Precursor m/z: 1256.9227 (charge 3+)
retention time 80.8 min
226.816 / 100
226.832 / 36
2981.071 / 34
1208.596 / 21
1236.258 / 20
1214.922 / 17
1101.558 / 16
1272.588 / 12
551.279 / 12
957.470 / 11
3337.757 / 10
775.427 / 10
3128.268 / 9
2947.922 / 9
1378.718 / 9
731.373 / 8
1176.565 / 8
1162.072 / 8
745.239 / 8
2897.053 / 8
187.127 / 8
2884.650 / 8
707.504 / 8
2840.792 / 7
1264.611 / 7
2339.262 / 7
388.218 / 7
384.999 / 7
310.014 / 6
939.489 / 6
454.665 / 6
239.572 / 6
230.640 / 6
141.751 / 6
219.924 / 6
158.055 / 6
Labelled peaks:
| m/z | ion |
|---|---|
| 731.373 | y7 |
| 775.427 | b4 |
| 957.470 | y9 |
| 1101.558 | b6 |
| 1208.596 | y12-CH4SO |
| 1264.611 | b7 |
| 1272.588 | y12 |
ID: [+304.2071]-QENVYYYITTLNENYHM[+15.9949]PAM[+15.9949]PEGAEEGIR 60% / another sequence or form 40%
Observed mass: 3767.746 Da

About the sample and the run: Proteins were proteolysed with trypsin. Acquired on Orbitrap Fusion Lumos.